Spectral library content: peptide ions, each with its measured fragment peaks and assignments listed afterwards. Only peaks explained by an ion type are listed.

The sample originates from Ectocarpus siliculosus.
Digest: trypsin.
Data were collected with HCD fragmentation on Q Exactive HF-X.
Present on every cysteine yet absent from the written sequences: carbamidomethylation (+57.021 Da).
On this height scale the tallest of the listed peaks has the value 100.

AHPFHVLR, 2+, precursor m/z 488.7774
70.066 25 immonium P
72.082 9 immonium V
86.097 30 immonium L/I
110.072 27 immonium H
175.119 35 y1
181.109 32 a2
209.103 100 b2
262.669 12 y4^2+
384.729 13 y6^2+
387.272 12 y3
524.331 28 y4
768.451 75 y6
Estimated probability: 95%

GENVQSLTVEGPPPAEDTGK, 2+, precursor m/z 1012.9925
186.124 10 y2-H2O
187.072 10 b2
301.114 39 b3
305.182 11 y3
342.177 7 internal NVQ
372.189 25 a4
400.182 28 b4
420.209 14 y4
511.215 11 b5-NH3
528.241 7 b5
549.254 10 y5
598.246 7 b6-NH3
607.271 7 internal PPPAED
615.273 7 b6
710.343 8 b7-H2O
711.336 14 b7-NH3
717.340 15 y7
728.358 9 b7
811.391 7 b8-H2O
812.384 8 b8-NH3
814.394 32 y8
829.400 6 b8
893.439 14 y9-H2O
910.460 8 b9-H2O
911.447 96 y9
950.456 8 y10-H2O
968.468 100 y10
1079.499 27 y11-H2O
1097.510 61 y11
1196.578 37 y12
1297.630 59 y13
1410.718 16 y14
1497.745 32 y15
1625.805 9 y16
Estimated probability: 99%

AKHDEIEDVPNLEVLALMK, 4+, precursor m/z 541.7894
184.109 10 internal PN-CO
185.128 11 internal LA
212.103 100 internal PN
213.160 13 internal VL
278.153 45 y2
298.213 14 internal LAL
325.187 15 internal PNL
391.238 28 y3
462.275 49 y4
469.714 45 b8^2+
510.240 11 b9-H2O^2+
519.249 57 b9^2+
567.776 17 b10^2+
575.358 59 y5
624.797 38 b11^2+
674.427 88 y6
681.336 19 b12^2+
745.858 11 b13^2+
785.462 12 y7-H2O
803.471 42 y7
938.419 34 b8
1019.482 14 b9-H2O
1037.490 92 b9
Estimated probability: 99%

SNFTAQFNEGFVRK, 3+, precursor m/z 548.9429
120.081 94 immonium F
129.102 26 y1-H2O
147.113 12 y1
173.092 11 internal TA
174.087 13 a2
185.056 35 b2-NH3
200.103 38 internal AQ
202.082 100 b2
221.128 18 internal FT-CO
231.113 17 internal FT-H2O
249.123 15 internal FT
301.152 11 internal TAQ
303.213 13 y2
332.123 12 b3-NH3
498.765 15 y8^2+
553.792 20 y9-H2O^2+
554.285 32 y9-NH3^2+
562.796 15 y9^2+
598.314 45 y10^2+
606.371 48 y5
648.838 33 y11^2+
722.372 24 y12^2+
735.418 21 y6
849.457 44 y7
996.523 56 y8
1124.587 11 y9
1195.617 11 y10
Estimated probability: 99%

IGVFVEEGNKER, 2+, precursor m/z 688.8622
120.081 36 immonium F
171.113 35 b2
175.119 42 y1
219.149 26 internal VF-CO
247.144 16 internal VF
270.181 49 b3
304.166 25 internal GVF
389.254 18 a4
417.250 17 b4
480.741 13 y8^2+
554.275 57 y9^2+
603.320 34 y5
603.808 23 y10^2+
632.320 36 y11^2+
680.353 15 precursor-NH3^2+
732.364 41 y6
861.406 100 y7
960.476 67 y8
1107.542 56 y9
Estimated probability: 99%